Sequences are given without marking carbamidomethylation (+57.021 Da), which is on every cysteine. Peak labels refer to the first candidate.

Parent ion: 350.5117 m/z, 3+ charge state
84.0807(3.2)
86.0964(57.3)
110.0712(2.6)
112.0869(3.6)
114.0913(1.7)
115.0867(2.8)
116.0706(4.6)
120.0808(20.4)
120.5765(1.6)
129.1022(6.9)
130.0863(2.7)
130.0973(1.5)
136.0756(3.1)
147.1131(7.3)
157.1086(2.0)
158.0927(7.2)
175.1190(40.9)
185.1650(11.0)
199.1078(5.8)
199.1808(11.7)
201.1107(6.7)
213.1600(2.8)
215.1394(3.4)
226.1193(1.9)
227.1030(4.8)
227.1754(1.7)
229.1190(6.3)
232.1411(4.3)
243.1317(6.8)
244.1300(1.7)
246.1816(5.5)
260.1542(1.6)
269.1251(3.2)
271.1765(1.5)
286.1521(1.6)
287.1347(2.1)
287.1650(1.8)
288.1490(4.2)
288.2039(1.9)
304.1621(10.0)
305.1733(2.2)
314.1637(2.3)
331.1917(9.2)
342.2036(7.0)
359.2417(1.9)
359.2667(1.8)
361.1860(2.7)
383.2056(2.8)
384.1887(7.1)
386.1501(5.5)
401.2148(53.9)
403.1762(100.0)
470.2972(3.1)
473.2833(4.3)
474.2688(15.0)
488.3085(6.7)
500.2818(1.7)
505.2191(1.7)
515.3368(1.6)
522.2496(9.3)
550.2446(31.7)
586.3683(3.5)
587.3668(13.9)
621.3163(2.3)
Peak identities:
112.0869,immonium R-NH3
120.0808,immonium F
157.1086,y(1)-H2O
158.0927,y(1)-NH3
175.1190,y(1)
199.1078,int. PE-CO
201.1107,y(3) 2+
227.1030,int. PE
260.1542,a(2)
286.1521,y(2)-H2O
287.1347,y(2)-NH3
288.1490,b(2)
304.1621,y(2)
383.2056,y(3)-H2O
384.1887,y(3)-NH3
386.1501,b(3)-NH3
401.2148,y(3)
403.1762,b(3)
500.2818,y(4)
522.2496,a(4)
550.2446,b(4)
Possible peptides: {"RMDFVPER": "99%"}
Molecular formula: C45H72N14O13S; Mass error: +0.8 ppm; Intensity explained: 57%; Protein: Ribosomal protein RPS17 (RPS17, A0A125YWE8); Location: 81-88; Observed mass: 1048.513 Da

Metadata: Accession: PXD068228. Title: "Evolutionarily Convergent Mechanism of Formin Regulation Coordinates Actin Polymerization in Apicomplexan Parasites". The sample originates from Toxoplasma gondii ME49. Recorded for this sample: strain: ME49; extract: in-gel tryptic digest. The peptides come from proteins digested with trypsin. Measured on Orbitrap Eclipse.